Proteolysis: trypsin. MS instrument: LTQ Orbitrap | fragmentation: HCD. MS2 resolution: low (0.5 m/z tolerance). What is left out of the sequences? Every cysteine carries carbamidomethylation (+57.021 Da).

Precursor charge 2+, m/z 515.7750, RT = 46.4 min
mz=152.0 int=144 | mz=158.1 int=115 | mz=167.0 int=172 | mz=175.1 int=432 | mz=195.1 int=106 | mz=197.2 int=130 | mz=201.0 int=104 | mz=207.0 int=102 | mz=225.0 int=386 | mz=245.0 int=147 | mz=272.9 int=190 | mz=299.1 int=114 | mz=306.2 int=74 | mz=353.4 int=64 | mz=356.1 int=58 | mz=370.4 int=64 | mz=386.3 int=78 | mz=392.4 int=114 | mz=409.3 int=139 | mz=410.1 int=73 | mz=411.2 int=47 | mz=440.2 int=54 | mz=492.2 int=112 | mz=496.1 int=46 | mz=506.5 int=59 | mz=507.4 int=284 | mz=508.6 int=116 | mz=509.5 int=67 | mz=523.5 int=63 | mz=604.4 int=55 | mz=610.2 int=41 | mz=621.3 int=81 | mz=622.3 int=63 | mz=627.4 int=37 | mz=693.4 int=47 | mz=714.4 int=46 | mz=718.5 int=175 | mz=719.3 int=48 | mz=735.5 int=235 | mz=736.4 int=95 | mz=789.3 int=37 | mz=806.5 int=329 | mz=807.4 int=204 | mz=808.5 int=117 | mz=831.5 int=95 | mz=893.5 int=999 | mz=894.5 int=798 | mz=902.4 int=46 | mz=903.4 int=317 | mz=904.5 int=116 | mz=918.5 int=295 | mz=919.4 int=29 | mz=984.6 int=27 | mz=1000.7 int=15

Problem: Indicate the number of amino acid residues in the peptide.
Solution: 9 residues in total.

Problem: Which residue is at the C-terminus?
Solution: Arginine (R)

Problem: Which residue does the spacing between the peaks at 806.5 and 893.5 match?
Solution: Delta = 87.0; match: serine (S) (residue mass 87.0).

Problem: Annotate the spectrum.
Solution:
158.1 y1-NH3
175.1 y1
197.2 a2
207.0 b2-H2O
225.0 b2
409.3 y3
621.3 y5
622.3 b6
735.5 y6
736.4 y6 isotope
806.5 y7
807.4 y7 isotope
893.5 y8

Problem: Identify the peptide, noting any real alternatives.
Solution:
1) HSANLVFSR [very strong]

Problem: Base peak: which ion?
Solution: m/z 893.5, ion y8, the last 8 residues (SANLVFSR), charge 1+.

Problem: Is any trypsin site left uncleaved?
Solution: There are none.